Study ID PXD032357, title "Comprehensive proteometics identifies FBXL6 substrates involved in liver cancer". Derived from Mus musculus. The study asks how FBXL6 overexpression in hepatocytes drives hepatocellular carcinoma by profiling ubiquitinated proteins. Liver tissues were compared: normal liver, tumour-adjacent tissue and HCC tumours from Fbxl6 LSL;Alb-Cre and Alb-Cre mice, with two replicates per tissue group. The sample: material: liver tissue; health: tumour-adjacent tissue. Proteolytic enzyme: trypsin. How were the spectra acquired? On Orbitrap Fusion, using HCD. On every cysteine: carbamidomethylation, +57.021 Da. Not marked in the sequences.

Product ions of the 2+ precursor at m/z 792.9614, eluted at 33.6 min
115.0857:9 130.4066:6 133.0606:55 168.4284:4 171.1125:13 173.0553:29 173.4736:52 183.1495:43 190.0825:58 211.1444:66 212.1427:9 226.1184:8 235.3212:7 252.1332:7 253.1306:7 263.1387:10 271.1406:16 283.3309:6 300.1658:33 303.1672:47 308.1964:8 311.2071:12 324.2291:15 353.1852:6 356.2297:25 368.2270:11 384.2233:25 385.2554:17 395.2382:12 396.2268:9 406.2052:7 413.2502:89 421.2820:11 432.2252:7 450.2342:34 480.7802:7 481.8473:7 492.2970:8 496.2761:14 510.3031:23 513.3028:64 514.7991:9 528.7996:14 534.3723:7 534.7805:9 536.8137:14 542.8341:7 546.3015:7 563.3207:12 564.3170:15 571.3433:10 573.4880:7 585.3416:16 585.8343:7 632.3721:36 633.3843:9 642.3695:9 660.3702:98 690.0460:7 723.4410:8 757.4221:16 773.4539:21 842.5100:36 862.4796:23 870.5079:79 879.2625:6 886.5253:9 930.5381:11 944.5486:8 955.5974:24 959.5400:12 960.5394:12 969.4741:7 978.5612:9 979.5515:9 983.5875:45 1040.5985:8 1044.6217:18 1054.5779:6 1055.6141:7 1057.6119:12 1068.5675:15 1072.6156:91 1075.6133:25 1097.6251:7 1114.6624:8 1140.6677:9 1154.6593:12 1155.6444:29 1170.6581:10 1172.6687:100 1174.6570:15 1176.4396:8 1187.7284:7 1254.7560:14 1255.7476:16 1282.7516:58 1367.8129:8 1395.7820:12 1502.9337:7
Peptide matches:
#1 GK(gg)LPPGPTPLPIIGN - 0.99
Modifications: a diglycine remnant of ubiquitin on K2 | Molecular formula: C73H121N19O20 | Calculated monoisotopic mass: 1583.9035 Da | Precursor mass error: +3.0 ppm | Intensity explained: 57% | Bonds covered: 11 of 14 | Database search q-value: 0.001 | Precursor neutral mass: 1583.908 Da | Specificity: one end was not made by the enzyme | Order taken from the database: G1-K2, G6-T8
Peak assignments: 133.0606 y1; 171.1125 IG internal; 173.0553 y2-NH3; 183.1495 LP-CO internal; 190.0825 y2; 211.1444 LP internal; 252.1332 PPG internal; 300.1658 b2; 303.1672 y3; 308.1964 LPP internal; 324.2291 LPI internal; 353.1852 PGPT internal; 356.2297 K(gg)L internal; 385.2554 a3; 395.2382 b3-H2O; 396.2268 b3-NH3; 413.2502 b3; 421.2820 PLPI internal; 450.2342 PPGPT internal; 492.2970 b4-H2O; 496.2761 y5-NH3; 510.3031 b4; 513.3028 y5; 536.8137 b10++; 563.3207 PGPTPL internal; 585.3416 b11++; 723.4410 y7; 862.4796 b8; 959.5400 b9; 960.5394 b9 isotope; 978.5612 y10; 1044.6217 a10; 1057.6119 y11-H2O; 1072.6156 b10; 1075.6133 y11; 1154.6593 y12-H2O; 1155.6444 y12-NH3; 1172.6687 y12; 1254.7560 a12; 1282.7516 b12